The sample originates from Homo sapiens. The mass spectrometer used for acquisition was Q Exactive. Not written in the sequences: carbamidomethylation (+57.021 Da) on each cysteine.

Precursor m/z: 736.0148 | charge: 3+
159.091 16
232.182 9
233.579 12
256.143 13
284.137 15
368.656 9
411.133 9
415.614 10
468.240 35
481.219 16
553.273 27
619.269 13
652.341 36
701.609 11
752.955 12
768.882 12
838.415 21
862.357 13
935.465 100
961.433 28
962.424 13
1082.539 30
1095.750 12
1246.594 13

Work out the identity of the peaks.
159.091  imm. W
256.143  int. PW-CO
284.137  int. PW
468.240  y7++
553.273  y4
619.269  b5
652.341  y5
838.415  y6
862.357  b7
935.465  y7
961.433  b8
962.424  b8 iso1
1082.539  y8

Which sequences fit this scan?
TM[+15.9949]EQLENVYFPWVSQYR
Confidence: 99%